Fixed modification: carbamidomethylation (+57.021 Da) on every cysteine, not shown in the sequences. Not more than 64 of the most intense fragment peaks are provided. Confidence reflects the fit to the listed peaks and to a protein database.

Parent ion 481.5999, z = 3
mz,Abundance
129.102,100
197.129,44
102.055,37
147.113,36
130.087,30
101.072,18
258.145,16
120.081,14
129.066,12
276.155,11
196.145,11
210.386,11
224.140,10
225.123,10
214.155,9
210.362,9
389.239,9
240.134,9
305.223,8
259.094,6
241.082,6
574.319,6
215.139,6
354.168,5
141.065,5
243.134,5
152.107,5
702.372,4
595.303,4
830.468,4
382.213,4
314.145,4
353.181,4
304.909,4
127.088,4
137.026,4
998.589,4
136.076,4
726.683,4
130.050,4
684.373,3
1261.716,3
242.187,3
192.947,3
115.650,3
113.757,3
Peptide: QLEELKQNALEK
Est. probability: 99%
Could also be: none
Molecular formula: C62H107N17O22
Calculated monoisotopic mass: 1441.7777 Da
Mass error: +0.1 ppm
What each peak is: 101.07 (a1+), 102.06 (Imm-E), 129.10 (y1-H2O+), 130.09 (y1-NH3+), 147.11 (y1+), 214.16 (a2+), 224.14 (b2-H2O+), 225.12 (b2-NH3+), 258.15 (y2-H2O+), 276.16 (y2+), 314.15 (int. QNA), 353.18 (b3-H2O+), 354.17 (b3-NH3+), 389.24 (y3+), 574.32 (y5+), 595.30 (b5-H2O+), 684.37 (y6-H2O+), 702.37 (y6+), 830.47 (y7+)

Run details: The sample material stems from Cupriavidus necator H16. Promoter pull-down assays with crude protein extracts of a Ralstonia eutropha (Cupriavidus necator) H16-derived PHA copolymer-producing strain were used to find putative transcriptional regulators of the phasin gene phaP1 and the depolymerase genes phaZ3 and phaZ5. Extracts came from the growth phase (24 h, basal PHA) and the PHA-accumulation phase (72 h) on canola oil. Digestion enzyme: trypsin. Mass spectrometer used: Q Exactive HF. The peak lists were processed by MaxQuant, which moves fragments of known charge to their 1+ m/z.